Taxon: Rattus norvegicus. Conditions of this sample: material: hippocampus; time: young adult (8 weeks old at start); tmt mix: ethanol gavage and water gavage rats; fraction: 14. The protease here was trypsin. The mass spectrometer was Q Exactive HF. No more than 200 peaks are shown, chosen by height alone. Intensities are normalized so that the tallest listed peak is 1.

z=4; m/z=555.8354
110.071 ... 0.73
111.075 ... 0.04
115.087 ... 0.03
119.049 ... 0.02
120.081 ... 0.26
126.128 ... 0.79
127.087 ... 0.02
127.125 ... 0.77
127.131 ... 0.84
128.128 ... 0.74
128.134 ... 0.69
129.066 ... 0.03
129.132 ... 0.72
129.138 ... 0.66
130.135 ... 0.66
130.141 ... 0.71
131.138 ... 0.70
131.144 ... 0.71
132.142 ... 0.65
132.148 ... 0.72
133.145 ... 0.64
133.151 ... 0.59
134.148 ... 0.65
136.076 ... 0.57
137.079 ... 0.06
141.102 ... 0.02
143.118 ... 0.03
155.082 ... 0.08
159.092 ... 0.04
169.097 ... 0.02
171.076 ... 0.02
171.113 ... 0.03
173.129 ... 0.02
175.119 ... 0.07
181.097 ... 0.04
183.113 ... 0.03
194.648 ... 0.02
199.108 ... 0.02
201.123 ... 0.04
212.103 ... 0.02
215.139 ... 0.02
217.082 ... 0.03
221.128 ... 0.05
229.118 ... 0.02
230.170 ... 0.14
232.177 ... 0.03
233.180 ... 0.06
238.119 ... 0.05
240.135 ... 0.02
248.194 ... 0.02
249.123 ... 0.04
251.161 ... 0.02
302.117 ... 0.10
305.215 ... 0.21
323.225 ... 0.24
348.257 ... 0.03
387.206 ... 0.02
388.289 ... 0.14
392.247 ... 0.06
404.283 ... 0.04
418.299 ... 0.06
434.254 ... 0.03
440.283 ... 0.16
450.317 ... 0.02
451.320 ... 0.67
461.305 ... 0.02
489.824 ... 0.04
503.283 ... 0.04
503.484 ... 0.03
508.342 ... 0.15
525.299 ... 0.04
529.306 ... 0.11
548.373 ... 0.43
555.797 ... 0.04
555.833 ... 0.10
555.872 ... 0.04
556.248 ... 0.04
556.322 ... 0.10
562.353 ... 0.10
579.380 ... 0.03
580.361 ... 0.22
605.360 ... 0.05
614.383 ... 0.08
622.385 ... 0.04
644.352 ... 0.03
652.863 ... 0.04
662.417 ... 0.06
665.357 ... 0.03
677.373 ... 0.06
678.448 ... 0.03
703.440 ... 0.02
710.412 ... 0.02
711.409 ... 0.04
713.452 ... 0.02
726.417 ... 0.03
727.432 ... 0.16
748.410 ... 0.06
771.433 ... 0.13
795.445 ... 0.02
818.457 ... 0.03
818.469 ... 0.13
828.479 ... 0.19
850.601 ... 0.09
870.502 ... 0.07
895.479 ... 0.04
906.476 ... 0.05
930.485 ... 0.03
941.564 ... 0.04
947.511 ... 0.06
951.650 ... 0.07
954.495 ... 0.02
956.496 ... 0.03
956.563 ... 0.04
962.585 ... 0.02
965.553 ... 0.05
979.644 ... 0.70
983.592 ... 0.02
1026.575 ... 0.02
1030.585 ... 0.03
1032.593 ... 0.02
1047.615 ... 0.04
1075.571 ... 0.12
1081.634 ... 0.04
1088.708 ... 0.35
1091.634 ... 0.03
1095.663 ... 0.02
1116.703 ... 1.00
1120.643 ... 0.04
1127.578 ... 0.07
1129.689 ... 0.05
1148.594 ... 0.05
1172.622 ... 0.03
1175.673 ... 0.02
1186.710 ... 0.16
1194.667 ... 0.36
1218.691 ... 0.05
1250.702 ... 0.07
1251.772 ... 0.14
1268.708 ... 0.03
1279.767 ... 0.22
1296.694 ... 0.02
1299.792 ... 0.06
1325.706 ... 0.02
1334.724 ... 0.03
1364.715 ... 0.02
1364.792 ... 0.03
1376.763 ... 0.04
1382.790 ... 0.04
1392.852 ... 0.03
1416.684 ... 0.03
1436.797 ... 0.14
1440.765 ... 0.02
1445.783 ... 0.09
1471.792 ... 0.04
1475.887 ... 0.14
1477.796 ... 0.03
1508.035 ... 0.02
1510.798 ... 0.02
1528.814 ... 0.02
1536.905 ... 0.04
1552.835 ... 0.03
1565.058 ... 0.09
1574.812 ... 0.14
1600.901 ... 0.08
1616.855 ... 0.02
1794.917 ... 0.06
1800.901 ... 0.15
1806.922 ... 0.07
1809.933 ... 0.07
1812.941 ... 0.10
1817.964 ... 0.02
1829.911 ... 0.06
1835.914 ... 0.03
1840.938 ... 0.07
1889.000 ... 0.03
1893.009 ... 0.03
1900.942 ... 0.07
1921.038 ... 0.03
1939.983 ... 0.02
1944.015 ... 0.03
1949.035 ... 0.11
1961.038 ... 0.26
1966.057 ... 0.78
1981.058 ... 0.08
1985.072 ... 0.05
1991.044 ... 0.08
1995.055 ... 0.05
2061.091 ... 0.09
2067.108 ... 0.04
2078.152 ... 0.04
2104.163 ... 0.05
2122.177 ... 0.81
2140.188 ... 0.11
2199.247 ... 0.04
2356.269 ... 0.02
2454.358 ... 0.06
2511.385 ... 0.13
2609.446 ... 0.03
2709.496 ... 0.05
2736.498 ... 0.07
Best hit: (+304.21)-LK(+304.21)EHYLTFEK(+304.21) (almost certain, 99%)
Modifications: a TMTpro tag on the N-terminus, a TMTpro tag on K2 and a TMTpro tag on K10
Molecular formula: C86[13C]21H169N17[15N]6O26
Calculated monoisotopic mass: 2219.3136 Da
Precursor error: -0.5 ppm
Matched intensity: 62%
Cleavages seen: 9 of 9
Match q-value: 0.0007
Source protein: Pleckstrin and Sec7 domain containing 2 (Psd2, A0ABK0L6K1)
Position in protein: 756-765
Taxon: Rattus norvegicus
Order not fixed by the main ion series: none
Fragment assignments: 451.320 [y1+]; 580.361 [y2+]; 727.432 [y3+]; 828.479 [y4+]; 941.564 [y5+]; 418.299 [b1+]; 850.601 [b2+]; 979.644 [b3+]; 1116.703 [b4+]; 1279.767 [b5+]; 1392.852 [b6+]; 562.353 [y2-H2O+]; 1475.887 [b7-H2O+]; 951.650 [a3+]; 1088.708 [a4+]; 1251.772 [a5+]; 555.833 [precursor++++]; 110.071 [Imm-H]; 120.081 [Imm-F]; 136.076 [Imm-Y]; 305.215 [intact tag]; 126.128 [reporter ion]; 127.125 [reporter ion]; 127.131 [reporter ion]; 128.128 [reporter ion]; 128.134 [reporter ion]; 129.132 [reporter ion]; 129.138 [reporter ion]; 130.135 [reporter ion]; 130.141 [reporter ion]; 131.138 [reporter ion]; 131.144 [reporter ion]; 132.142 [reporter ion]; 132.148 [reporter ion]; 133.145 [reporter ion]; 133.151 [reporter ion]; 134.148 [reporter ion]; 111.075 [Imm-H isotope]; 137.079 [Imm-Y isotope]